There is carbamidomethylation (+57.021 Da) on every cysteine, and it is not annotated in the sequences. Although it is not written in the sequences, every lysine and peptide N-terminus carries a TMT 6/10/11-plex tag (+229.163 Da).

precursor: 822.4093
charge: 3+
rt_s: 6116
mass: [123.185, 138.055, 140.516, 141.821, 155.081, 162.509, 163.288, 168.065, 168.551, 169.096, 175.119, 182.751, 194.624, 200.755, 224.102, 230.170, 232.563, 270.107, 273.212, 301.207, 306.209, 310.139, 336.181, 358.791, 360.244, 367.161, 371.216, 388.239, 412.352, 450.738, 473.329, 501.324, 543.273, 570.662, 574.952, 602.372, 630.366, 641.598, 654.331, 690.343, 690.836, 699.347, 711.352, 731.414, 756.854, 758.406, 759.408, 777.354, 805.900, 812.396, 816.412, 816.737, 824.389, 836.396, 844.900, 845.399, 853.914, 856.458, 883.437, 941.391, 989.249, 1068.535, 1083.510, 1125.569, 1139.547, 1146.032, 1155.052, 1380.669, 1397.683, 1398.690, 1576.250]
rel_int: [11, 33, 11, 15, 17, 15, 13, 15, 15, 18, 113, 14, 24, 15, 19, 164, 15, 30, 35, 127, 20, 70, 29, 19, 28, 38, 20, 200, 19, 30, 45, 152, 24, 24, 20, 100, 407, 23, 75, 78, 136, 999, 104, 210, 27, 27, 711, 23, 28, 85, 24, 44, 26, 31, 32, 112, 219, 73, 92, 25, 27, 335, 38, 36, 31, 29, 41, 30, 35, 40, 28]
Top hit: ASLEEPPDGPSAGQATGPGEGRR
Confidence: 99%
Precursor error: -3.4 ppm; Bonds covered: 14 of 22; Protein match: Phosphatidylserine synthase 2 (PTDSS2, Q9BVG9); Taxon: Homo sapiens; Precursor neutral mass: 2464.206 Da; Order not shown by the fragments: P10-A12, G13-Q14, A15-G17, P18-E20, G21-R22
Matched peaks:
ion	m/z
int GP	155.081
y1	175.119
y3++	194.624
whole tag	230.170
int PDG	270.107
a1	273.212
b1	301.207
int PPD	310.139
y6++	336.181
a2	360.244
int PPDG	367.161
y3-NH3	371.216
b2	388.239
y9++	450.738
a3	473.329
b3	501.324
y11++	543.273
a4	602.372
b4	630.366
y6-NH3	654.331
y15-H2O++	690.343
y15-NH3++	690.836
y15++	699.347
y7-NH3	711.352
a5	731.414
y16++	756.854
b5	759.408
y8-NH3	812.396
precursor-H2O+++	816.412
precursor-NH3+++	816.737
y18-H2O++	844.900
y18-NH3++	845.399
y18++	853.914
b6	856.458
y9-NH3	883.437
b8	1068.535
b9	1125.569
y12-NH3	1139.547
b12	1380.669
y15	1397.683
y15 13C	1398.690

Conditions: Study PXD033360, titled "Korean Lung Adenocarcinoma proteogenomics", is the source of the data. The sample derives from Homo sapiens. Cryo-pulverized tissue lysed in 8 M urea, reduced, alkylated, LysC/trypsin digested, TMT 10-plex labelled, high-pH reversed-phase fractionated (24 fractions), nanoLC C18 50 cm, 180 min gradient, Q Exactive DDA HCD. Sample details: material: lung tissue; clinical group: never-smoker lung adenocarcinoma without EGFR or ALK alteration; extract: tryptic peptides, high-pH reversed-phase fraction, global proteome; fraction: 9. The digesting enzyme was trypsin. Spectra were acquired by HCD fragmentation; the instrument was Q Exactive.